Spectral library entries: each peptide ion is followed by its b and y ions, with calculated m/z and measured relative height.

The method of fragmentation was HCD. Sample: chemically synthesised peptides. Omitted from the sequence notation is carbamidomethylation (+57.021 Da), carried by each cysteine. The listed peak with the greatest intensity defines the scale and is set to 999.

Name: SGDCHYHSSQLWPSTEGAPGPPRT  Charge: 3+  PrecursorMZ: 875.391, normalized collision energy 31
312.68[86] <y6^2>
420.12[7] <b4>
429.15[9] <b7^2>
470.27[61] <y4>
472.67[24] <b8^2>
516.19[14] <b9^2>
527.29[46] <y5>
580.21[552] <b10^2>
583.79[255] <y12^2>
624.35[495] <y6>
636.76[491] <b11^2>
676.83[93] <y13^2>
695.38[57] <y7>
720.24[46] <b6>
729.80[220] <b12^2>
752.40[230] <y8>
778.32[68] <b13^2>
881.45[101] <y9>
944.33[15] <b8>
982.50[120] <y10>
1031.36[35] <b9>
1069.53[163] <y11>
1159.42[90] <b10>
1166.58[999] <y12>
1272.51[212] <b11>
1352.66[65] <y13>
1458.59[127] <b12>

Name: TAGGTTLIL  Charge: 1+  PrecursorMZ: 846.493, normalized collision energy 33
173.09[422] <b2>
230.11[231] <b3>
245.19[583] <y2>
287.14[985] <b4>
388.18[649] <b5>
489.23[659] <b6>
602.31[999] <b7>
715.40[255] <b8>

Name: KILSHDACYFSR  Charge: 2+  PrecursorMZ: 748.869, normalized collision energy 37
175.12[318] <y1>
242.19[93] <b2>
262.15[118] <y2>
355.27[73] <b3>
409.22[87] <y3>
528.22[444] <y8^2>
571.74[165] <y9^2>
572.28[118] <y4>
628.28[105] <y10^2>
684.82[68] <y11^2>
694.39[33] <b6>
732.31[231] <y5>
803.35[999] <y6>
918.38[885] <y7>
1055.44[419] <y8>
1142.47[698] <y9>
1255.55[519] <y10>
1368.64[87] <y11>

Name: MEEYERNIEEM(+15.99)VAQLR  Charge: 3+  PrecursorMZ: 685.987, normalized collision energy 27
175.12[132] <y1>
261.09[459] <b2>
288.20[53] <y2>
367.20[40] <y6^2>
390.13[131] <b3>
416.26[115] <y3>
476.70[70] <b7^2>
487.30[501] <y4>
533.24[44] <b8^2>
586.37[258] <y5>
662.28[74] <b10^2>
687.86[94] <y11^2>
733.40[191] <y6>
735.80[79] <b11^2>
752.38[249] <y12^2>
833.91[318] <y13^2>
862.45[187] <y7>
898.44[999] <y14^2>
952.38[96] <b7>
962.96[458] <y15^2>
991.49[115] <y8>
1065.47[74] <b8>
1104.57[39] <y9>
1194.51[93] <b9>